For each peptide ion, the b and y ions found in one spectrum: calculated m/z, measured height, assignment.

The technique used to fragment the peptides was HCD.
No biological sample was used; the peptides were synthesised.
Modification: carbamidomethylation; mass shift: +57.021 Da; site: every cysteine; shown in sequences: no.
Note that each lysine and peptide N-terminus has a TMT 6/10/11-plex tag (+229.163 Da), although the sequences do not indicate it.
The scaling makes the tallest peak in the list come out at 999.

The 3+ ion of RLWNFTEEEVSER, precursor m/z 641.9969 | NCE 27
175.119 <999> "y(1)"
588.822 <579> "b(7)²⁺"
717.864 <579> "b(9)²⁺"
875.436 <390> "b(12)²⁺"
653.343 <360> "b(8)²⁺"
619.305 <320> "y(5)"
490.262 <310> "y(4)"
524.300 <300> "b(6)²⁺"
877.390 <290> "y(7)"
767.399 <270> "b(10)²⁺"
748.347 <260> "y(6)"
978.437 <210> "y(8)"
810.915 <180> "b(11)²⁺"
473.777 <170> "b(5)²⁺"
400.242 <150> "b(4)²⁺"
391.194 <130> "y(3)"
1125.506 <70> "y(9)"

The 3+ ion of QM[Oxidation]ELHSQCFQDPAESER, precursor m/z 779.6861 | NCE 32
688.326 <999> "y(6)"
747.391 <200> "b(4)"
634.307 <150> "b(3)"
825.366 <150> "b(11)²⁺"
442.729 <140> "b(5)²⁺"
803.353 <140> "y(7)"
931.412 <120> "y(8)"
1078.480 <120> "y(9)"
175.119 <100> "y(1)"
391.194 <100> "y(3)"
486.245 <100> "b(6)²⁺"
630.289 <100> "b(8)²⁺"
1238.511 <100> "y(10)"
550.274 <90> "b(7)²⁺"
884.450 <80> "b(5)"
1453.601 <70> "y(12)"
358.229 <40> "b(1)"
767.853 <40> "b(10)²⁺"
795.834 <40> "y(13)²⁺"
1366.569 <40> "y(11)"
520.236 <30> "y(4)"
591.273 <30> "y(5)"
703.823 <30> "b(9)²⁺"
852.376 <30> "y(14)²⁺"
304.162 <20> "y(2)"
505.264 <20> "b(2)"
971.482 <20> "b(6)"
120.081 <10> "Imm-F"
344.667 <10> "y(6)²⁺"
1099.540 <10> "b(7)"

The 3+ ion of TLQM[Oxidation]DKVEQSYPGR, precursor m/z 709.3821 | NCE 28
646.862 <999> "y(9)²⁺"
704.375 <470> "y(10)²⁺"
710.400 <470> "b(8)²⁺"
834.423 <180> "b(5)"
329.193 <150> "y(3)"
175.119 <140> "y(1)"
707.347 <140> "y(6)"
899.477 <140> "b(11)²⁺"
645.878 <100> "b(7)²⁺"
331.218 <80> "b(1)"
596.344 <70> "b(6)²⁺"
444.302 <60> "b(2)"
817.945 <50> "b(10)²⁺"
836.390 <50> "y(7)"
898.464 <50> "y(13)²⁺"
976.514 <50> "b(13)²⁺"
572.361 <40> "b(3)"
579.289 <40> "y(5)"
774.429 <40> "b(9)²⁺"
492.257 <30> "y(4)"
935.458 <30> "y(8)"
777.893 <20> "y(11)²⁺"

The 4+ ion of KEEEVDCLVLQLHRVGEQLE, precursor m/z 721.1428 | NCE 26
780.921 <999> "b(9)²⁺"
731.387 <704> "b(8)²⁺"
736.745 <628> "b(14)³⁺"
874.476 <512> "b(18)³⁺"
831.789 <371> "b(17)³⁺"
674.845 <346> "b(7)²⁺"
769.768 <307> "b(15)³⁺"
901.492 <307> "b(11)²⁺"
837.463 <282> "b(10)²⁺"
967.496 <282> "y(8)"
830.437 <243> "y(7)"
261.145 <192> "y(2)"
148.060 <179> "y(1)"
1080.580 <179> "y(9)"
594.829 <154> "b(6)²⁺"
661.365 <154> "y(11)²⁺"
484.251 <128> "y(8)²⁺"
958.034 <128> "b(12)²⁺"
674.336 <115> "y(6)"
540.793 <102> "y(9)²⁺"
710.899 <102> "y(12)²⁺"
575.267 <90> "y(5)"
912.170 <90> "b(19)³⁺"
1208.638 <90> "y(10)"

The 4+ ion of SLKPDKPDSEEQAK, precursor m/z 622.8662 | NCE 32
523.659 <999> "b(8)³⁺"
500.316 <450> "b(5)²⁺"
920.489 <340> "y(6)"
745.417 <320> "y(9)²⁺"
638.698 <120> "b(11)³⁺"
394.276 <110> "b(3)²⁺"
595.684 <110> "b(10)³⁺"
681.384 <110> "b(12)³⁺"
851.457 <110> "y(11)²⁺"
376.276 <90> "y(1)"
447.313 <70> "y(2)"
575.371 <70> "y(3)"
704.414 <60> "y(4)"
452.965 <40> "b(6)³⁺"
705.063 <40> "b(13)³⁺"
957.543 <30> "b(11)²⁺"
317.202 <20> "b(1)"
552.669 <20> "b(9)³⁺"
724.754 <20> "y(13)³⁺"
784.984 <20> "b(8)²⁺"
893.022 <20> "b(10)²⁺"
1132.568 <20> "y(8)"
430.286 <10> "b(2)"
678.945 <10> "b(6)²⁺"
687.059 <10> "y(12)³⁺"
833.457 <10> "y(5)"
1021.572 <10> "b(12)²⁺"

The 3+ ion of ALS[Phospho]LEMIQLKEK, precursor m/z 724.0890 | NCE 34
376.276 <999> "y(1)"
301.207 <420> "b(1)"
414.291 <290> "b(2)"
505.318 <270> "y(2)"
674.425 <230> "y(7)²⁺"
552.363 <160> "y(5)²⁺"
795.489 <160> "y(9)²⁺"
488.334 <150> "y(4)²⁺"
608.905 <130> "y(6)²⁺"
862.576 <100> "y(3)"
431.792 <90> "y(3)²⁺"
738.947 <90> "y(8)²⁺"
975.660 <90> "y(4)"
1103.719 <50> "y(5)"
823.416 <40> "b(5)"
954.457 <40> "b(6)"

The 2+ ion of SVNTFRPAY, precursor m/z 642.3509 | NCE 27
467.769 <999> "b(6)²⁺"
350.171 <290> "y(3)"
551.814 <200> "b(8)²⁺"
631.361 <200> "b(4)"
868.431 <170> "y(7)"
778.430 <160> "b(5)"
967.500 <160> "y(8)"
317.202 <100> "b(1)"
416.271 <80> "b(2)"
530.314 <80> "b(3)"
934.531 <70> "b(6)"
653.341 <60> "y(5)"
754.388 <60> "y(6)"
506.272 <40> "y(4)"
182.081 <30> "y(1)"

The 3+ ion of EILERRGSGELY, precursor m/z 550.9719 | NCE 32
182.081 <999> "y(1)"
469.246 <867> "y(8)²⁺"
678.875 <657> "b(10)²⁺"
714.424 <552> "b(4)"
295.165 <237> "y(2)"
646.852 <237> "y(11)²⁺"
359.213 <158> "b(1)"
472.297 <131> "b(2)"
585.381 <131> "b(3)"
735.417 <131> "b(11)²⁺"
513.817 <105> "b(6)²⁺"
614.354 <79> "b(9)²⁺"

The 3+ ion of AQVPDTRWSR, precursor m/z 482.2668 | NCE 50
301.207 <999> "b(1)"
429.266 <949> "b(2)"
175.119 <539> "y(1)"
448.230 <460> "y(3)"
353.193 <270> "y(5)²⁺"
262.151 <250> "y(2)"
528.334 <90> "b(3)"
302.669 <60> "y(4)²⁺"
740.414 <30> "b(5)"
705.379 <10> "y(5)"

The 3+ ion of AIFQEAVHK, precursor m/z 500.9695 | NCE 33
513.335 <999> "y(2)"
257.171 <939> "y(2)²⁺"
376.276 <569> "y(1)"
561.360 <310> "b(3)"
889.498 <310> "b(6)"
414.291 <280> "b(2)"
818.461 <260> "b(5)"
689.418 <240> "b(4)"
612.403 <220> "y(3)"
306.705 <160> "y(3)²⁺"
988.567 <140> "b(7)"
342.224 <120> "y(4)²⁺"
683.440 <90> "y(4)"
301.207 <50> "b(1)"
563.316 <50> "b(8)²⁺"
406.745 <40> "y(5)²⁺"
812.483 <40> "y(5)"
544.309 <30> "y(7)²⁺"
600.851 <10> "y(8)²⁺"

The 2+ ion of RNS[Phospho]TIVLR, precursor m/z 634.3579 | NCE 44
175.119 <999> "y(1)"
386.271 <160> "b(1)"
288.203 <100> "y(2)"
601.403 <80> "y(5)"
500.355 <40> "y(4)"